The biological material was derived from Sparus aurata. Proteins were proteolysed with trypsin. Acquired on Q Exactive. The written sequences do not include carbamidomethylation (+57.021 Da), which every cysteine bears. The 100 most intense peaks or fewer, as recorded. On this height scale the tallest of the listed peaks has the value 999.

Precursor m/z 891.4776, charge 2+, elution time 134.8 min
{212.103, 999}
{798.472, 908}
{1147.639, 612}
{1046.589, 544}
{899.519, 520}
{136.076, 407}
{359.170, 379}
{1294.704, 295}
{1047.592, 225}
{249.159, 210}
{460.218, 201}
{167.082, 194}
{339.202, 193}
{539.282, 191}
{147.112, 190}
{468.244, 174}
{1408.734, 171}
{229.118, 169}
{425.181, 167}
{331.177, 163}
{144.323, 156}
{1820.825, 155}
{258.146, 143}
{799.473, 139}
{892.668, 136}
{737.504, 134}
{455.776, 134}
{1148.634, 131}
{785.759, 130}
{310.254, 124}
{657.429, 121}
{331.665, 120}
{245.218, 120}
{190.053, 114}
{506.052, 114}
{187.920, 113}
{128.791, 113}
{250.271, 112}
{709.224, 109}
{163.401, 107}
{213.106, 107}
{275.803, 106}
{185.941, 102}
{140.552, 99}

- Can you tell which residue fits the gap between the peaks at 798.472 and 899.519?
  The gap comes to 101.047. The residue that fits is threonine (T), residue mass 101.048.

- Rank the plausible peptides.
  YLPNFTFTPLQEAIK [confident]

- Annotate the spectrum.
  136.076 (imm(Y)); 147.112 (y1+); 212.103 (internal-PN); 213.106 (internal-PN M+1); 249.159 (a2+); 339.202 (internal-PLQ); 359.170 (internal-PNF); 460.218 (internal-PNFT); 468.244 (internal-PLQE); 539.282 (internal-PLQEA); 798.472 (y7+); 799.473 (y7+ M+1); 899.519 (y8+); 1046.589 (y9+); 1047.592 (y9+ M+1); 1147.639 (y10+); 1148.634 (y10+ M+1); 1294.704 (y11+); 1408.734 (y12+)

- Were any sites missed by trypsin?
  No, none.